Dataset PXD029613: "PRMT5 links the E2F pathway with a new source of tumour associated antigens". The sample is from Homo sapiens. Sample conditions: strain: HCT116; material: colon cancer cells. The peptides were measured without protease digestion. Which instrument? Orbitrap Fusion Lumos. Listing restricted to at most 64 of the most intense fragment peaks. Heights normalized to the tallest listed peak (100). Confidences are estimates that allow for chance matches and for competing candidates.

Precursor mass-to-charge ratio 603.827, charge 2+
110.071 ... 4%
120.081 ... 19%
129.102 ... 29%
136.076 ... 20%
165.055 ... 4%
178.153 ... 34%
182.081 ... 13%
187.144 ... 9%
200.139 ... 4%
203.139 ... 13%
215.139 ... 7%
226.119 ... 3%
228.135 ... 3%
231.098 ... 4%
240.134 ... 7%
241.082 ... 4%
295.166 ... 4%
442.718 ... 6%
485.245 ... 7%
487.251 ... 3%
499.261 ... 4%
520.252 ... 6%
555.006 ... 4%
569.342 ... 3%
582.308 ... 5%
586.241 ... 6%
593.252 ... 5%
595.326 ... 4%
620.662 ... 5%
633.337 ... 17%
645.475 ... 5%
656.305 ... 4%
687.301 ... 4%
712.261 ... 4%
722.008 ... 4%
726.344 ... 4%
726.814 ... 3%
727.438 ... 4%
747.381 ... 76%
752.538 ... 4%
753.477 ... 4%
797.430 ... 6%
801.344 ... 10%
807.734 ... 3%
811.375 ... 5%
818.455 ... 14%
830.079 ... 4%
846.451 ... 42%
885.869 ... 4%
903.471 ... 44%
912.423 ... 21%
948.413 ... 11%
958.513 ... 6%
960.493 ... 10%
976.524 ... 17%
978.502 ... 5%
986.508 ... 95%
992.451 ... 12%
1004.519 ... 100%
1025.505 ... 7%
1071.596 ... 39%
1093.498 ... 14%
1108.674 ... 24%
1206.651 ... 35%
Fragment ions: 203.139 -> y2 +IA | 520.252 -> b4 | 633.337 -> b5 +L | 747.381 -> b6 +N | 846.451 -> b7 +V | 903.471 -> b8 +G | 1004.519 -> b9 +T | 986.508 -> b9-H2O | 818.455 -> a7 | 976.524 -> a9 | 1206.651 -> precursor | 187.144 -> TI-CO internal | 200.139 -> LN-CO internal | 215.139 -> TI internal | 228.135 -> LN internal | 136.076 -> imm Y
Match: REYALNVGTIA
Probability correct: 99%
Modifications: none | Chemical formula: C53H87N15O17 | Monoisotopic mass: 1205.6404 Da | Matched intensity: 56% | Cleavages seen: 6 of 10 | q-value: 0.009 | Source protein: Zinc finger protein 148 (ZNF148, Q9UQR1) | Position in protein: 485-495 | Protein's organism: Homo sapiens | Precursor neutral mass: 1205.639 Da | Stretches of unproven order: R1-A4, I10-A11